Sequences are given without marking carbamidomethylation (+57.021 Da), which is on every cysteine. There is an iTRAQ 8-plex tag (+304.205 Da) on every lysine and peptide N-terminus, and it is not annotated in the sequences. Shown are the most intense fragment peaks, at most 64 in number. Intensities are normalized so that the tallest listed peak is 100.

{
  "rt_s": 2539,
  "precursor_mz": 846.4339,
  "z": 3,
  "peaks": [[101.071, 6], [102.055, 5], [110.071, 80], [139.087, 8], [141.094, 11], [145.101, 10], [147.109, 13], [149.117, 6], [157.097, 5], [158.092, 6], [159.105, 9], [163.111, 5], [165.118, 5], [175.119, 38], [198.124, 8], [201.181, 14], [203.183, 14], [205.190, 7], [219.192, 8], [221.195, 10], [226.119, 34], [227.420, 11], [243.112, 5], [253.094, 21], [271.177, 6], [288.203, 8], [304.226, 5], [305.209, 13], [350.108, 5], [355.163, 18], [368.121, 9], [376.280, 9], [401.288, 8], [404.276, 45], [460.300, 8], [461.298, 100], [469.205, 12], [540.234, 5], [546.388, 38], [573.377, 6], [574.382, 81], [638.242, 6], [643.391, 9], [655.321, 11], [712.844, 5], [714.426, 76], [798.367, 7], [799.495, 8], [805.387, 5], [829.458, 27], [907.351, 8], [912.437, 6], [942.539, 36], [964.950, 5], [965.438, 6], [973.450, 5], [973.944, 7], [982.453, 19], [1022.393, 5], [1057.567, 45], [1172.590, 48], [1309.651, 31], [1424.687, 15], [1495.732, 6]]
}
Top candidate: VGIPQENADHDDLDANQLLR (firm, 99%)
Chemical formula: C100[13C]7H173N32[15N]O38
Mass error: -1.0 ppm
Matched intensity: 80%
Backbone bonds with an ion: 17 of 19
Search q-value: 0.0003
Neutral mass: 2536.280 Da
Order taken from the database: P4-Q5, N16-Q17
Annotation: 101.071 (immonium Q), 102.055 (immonium E), 110.071 (immonium H), 158.092 (y1-NH3), 175.119 (y1), 198.124 (int PQ-CO), 226.119 (int PQ), 253.094 (int DH), 271.177 (y2-NH3), 288.203 (y2), 355.163 (int PQE), 368.121 (int DHD), 376.280 (a1), 401.288 (y3), 404.276 (b1), 461.298 (b2), 469.205 (int PQEN), 546.388 (a3), 574.382 (b3), 643.391 (y5), 655.321 (y11^2), 712.844 (y12^2), 714.426 (y6), 799.495 (b5), 805.387 (y14^2), 829.458 (y7), 912.437 (b14^2), 942.539 (y8), 973.450 (y17-H2O^2), 973.944 (y17-NH3^2), 982.453 (y17^2), 1057.567 (y9), 1172.590 (y10), 1309.651 (y11), 1424.687 (y12), 1495.732 (y13)

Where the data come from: Source species: Capra hircus. The peptides come from proteins digested with trypsin. For these measurements the instrument was Q Exactive HF.